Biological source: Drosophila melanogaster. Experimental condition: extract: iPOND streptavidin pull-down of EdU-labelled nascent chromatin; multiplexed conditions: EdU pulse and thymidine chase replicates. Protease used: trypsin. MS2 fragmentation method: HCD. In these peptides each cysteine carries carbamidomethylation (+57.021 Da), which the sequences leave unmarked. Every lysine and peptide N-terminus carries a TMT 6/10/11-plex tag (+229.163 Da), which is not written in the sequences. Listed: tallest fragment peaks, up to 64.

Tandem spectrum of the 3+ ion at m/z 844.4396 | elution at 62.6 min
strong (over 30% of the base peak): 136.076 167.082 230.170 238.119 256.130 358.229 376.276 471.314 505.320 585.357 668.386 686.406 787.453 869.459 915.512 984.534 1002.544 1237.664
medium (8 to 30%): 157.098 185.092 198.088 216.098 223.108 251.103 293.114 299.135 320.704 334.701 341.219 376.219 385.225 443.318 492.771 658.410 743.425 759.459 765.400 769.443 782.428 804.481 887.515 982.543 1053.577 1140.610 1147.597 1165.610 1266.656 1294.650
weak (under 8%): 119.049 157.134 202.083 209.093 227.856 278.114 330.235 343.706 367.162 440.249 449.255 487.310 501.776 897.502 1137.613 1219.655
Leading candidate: GAINTTQSYEPSAISNYEK (99%)
Elemental formula: C105[13C]8H177N25[15N]2O38
Monoisotopic mass: 2530.2957 Da
Precursor error: +0.5 ppm
Backbone bonds with an ion: 17 of 18
Source protein: Presequence protease, mitochondrial (CG3107, Q9V9E3)
Taxon: Drosophila melanogaster
Precursor neutral mass: 2530.297 Da
Residues the ladder does not order: G1-A2
Labelled peaks:
y1	376.276
y2	505.320
y3	668.386
y4	782.428
y5	869.459
y6	982.543
y7	1053.577
y8	1140.610
y9	1237.664
b2	358.229
b3	471.314
b4	585.357
b5	686.406
b6	787.453
b7	915.512
b8	1002.544
b9	1165.610
b10	1294.650
y2-H2O	487.310
y9-H2O	1219.655
b6-H2O	769.443
b7-H2O	897.502
b8-H2O	984.534
b9-H2O	1147.597
a2	330.235
a3	443.318
a5	658.410
a6	759.459
a7	887.515
a9	1137.613
a10	1266.656
int(PS-CO)	157.098
int(PS-H2O)	167.082
int(PS)	185.092
int(NT-H2O)	198.088
int(SN)	202.083
int(NT)	216.098
int(SY-CO)	223.108
int(PSA-H2O)	238.119
int(SY)	251.103
int(PSA)	256.130
int(NY)	278.114
int(YE)	293.114
imm. Y	136.076
cleaved tag	230.170